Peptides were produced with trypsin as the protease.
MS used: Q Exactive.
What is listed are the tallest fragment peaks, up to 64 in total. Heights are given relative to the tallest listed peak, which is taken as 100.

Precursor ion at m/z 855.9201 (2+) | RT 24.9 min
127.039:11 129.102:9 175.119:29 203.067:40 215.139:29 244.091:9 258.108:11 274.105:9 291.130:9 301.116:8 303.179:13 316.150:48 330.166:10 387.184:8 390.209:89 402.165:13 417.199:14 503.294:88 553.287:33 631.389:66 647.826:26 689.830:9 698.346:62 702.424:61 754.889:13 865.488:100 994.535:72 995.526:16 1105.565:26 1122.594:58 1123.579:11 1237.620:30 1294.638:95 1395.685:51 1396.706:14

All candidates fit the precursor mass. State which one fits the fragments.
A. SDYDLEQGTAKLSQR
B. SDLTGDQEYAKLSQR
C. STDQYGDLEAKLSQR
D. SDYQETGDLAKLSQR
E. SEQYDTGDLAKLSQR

The answer is B.

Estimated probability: 0.99
Assignments:
ion	m/z
y1	175.119
b2	203.067
internal LT	215.139
internal DQ	244.091
internal QE	258.108
internal TGD	274.105
internal GDQ	301.116
y2	303.179
b3	316.150
internal DLT	330.166
y3	390.209
internal TGDQ	402.165
b4	417.199
y4	503.294
y9-17^2+	553.287
y5	631.389
y11^2+	647.826
y12-17^2+	689.830
y12^2+	698.346
y6	702.424
y13^2+	754.889
y7	865.488
y8	994.535
y9-17	1105.565
y9	1122.594
y10	1237.620
y11	1294.638
y12	1395.685